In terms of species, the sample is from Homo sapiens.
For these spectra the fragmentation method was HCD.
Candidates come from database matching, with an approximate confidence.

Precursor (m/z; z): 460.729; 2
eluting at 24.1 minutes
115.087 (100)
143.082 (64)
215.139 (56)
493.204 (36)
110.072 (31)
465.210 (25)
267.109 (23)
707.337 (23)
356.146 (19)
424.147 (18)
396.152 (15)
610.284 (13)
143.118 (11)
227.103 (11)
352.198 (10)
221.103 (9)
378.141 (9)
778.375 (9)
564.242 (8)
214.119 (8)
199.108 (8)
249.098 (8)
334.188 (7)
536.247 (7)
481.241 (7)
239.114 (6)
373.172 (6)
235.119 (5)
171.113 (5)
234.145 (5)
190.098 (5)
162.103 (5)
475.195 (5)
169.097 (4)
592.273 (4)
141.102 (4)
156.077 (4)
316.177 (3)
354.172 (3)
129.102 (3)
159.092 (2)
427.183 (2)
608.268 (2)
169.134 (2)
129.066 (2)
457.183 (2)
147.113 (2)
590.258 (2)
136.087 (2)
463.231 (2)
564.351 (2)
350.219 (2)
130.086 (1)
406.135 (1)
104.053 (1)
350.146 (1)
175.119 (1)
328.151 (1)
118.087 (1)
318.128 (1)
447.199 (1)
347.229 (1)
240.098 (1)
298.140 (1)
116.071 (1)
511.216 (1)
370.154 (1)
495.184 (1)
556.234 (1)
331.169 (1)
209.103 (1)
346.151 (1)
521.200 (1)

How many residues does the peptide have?
Its length is 8 residues.

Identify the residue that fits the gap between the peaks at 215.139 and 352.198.
The gap comes to 137.059. The residue that fits is histidine (H), residue mass 137.059.

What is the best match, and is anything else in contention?
#1 (carb)-VAPEEHPV | near certain, 99%

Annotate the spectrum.
110.07: immonium H
115.09: a1
118.09: y1
141.10: int AP-CO
143.08: b1
169.10: int AP
199.11: int PE-CO
214.12: b2
215.14: y2
227.10: int PE
235.12: int HP
239.11: int EH-CO
249.10: int EH-H2O
267.11: int EH
298.14: int APE
334.19: y3-H2O
352.20: y3
354.17: y6 2+
356.15: int PEE
378.14: int EEH-H2O
396.15: int EEH
427.18: int APEE
463.23: y4-H2O
481.24: y4
493.20: int PEEH
590.26: int PEEHP
592.27: y5-H2O
610.28: y5
707.34: y6
778.38: y7

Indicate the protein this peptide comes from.
Actin, cytoplasmic 2 (ACTG1, P63261), residues 96 to 103 (shared; other genes: 2).